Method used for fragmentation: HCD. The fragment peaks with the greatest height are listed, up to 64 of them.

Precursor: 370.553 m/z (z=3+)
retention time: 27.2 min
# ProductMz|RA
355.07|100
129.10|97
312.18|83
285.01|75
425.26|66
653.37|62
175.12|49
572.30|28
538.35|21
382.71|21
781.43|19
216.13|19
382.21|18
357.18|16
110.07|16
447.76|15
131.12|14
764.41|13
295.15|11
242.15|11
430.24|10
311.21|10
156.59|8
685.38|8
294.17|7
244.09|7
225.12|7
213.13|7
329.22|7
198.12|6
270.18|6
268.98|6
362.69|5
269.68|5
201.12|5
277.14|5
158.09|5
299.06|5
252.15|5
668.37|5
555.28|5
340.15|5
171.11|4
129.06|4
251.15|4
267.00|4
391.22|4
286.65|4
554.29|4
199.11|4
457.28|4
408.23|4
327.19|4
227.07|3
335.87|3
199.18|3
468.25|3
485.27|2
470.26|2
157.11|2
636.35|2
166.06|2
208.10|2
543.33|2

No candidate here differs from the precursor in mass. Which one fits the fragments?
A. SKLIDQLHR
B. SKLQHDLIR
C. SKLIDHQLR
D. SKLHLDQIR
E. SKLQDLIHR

Option E. The matched b and y ions number 11 for A, 9 for B, 6 for C, 6 for D and 18 for E.

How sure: almost certain
Peak assignments:
Imm-H 110.07
y2(2+) 156.59
y1-H2O 157.11
y1-NH3 158.09
y1 175.12
b2-H2O 198.12
b2-NH3 199.11
y3(2+) 213.13
b2 216.13
internal-LQ 242.15
internal-QD 244.09
internal-IH 251.15
y4(2+) 269.68
b5(2+) 286.65
y2-H2O 294.17
y2-NH3 295.15
b3-H2O 311.21
y2 312.18
y5(2+) 327.19
b3 329.22
internal-LQD 357.18
y6-H2O(2+) 382.21
y6-NH3(2+) 382.71
y6(2+) 391.22
y3-NH3 408.23
y3 425.26
y7(2+) 447.76
b4 457.28
internal-LQDL 470.26
internal-KLQD 485.27
y4 538.35
b5-H2O 554.29
b5-NH3 555.28
b5 572.30
y5-NH3 636.35
y5 653.37
b6-NH3 668.37
b6 685.38
y6-NH3 764.41
y6 781.43